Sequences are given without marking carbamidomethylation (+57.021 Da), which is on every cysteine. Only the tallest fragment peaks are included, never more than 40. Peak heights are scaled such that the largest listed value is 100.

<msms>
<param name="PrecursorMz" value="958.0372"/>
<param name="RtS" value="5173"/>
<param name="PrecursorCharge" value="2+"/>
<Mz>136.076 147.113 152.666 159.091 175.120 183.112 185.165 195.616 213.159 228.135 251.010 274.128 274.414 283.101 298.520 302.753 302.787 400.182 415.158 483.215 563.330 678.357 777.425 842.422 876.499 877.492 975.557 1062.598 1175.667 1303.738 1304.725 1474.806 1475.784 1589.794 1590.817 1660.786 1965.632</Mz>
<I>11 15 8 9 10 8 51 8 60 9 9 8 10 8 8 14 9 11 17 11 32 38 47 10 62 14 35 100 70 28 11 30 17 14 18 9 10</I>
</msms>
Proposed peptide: VLLDGNQLSVVVDQLFR
How sure: 99%
Modifications: none; Matched intensity: 70%; Cleavages seen: 11 of 16; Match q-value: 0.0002
Peak assignments:
175.12 y1
185.17 a2
213.16 b2
400.18 internal LDGN
415.16 internal DGNQ
563.33 y4
678.36 y5
777.43 y6
876.50 y7
975.56 y8
1062.60 y9
1175.67 y10
1303.74 y11
1474.81 y13

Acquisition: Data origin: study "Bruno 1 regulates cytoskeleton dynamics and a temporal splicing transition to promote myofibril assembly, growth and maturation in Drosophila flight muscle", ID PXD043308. Biological source: Drosophila melanogaster. Sample details: material: flight muscle. Proteins were proteolysed with trypsin. Fragmentation: HCD; instrument: Q Exactive HF.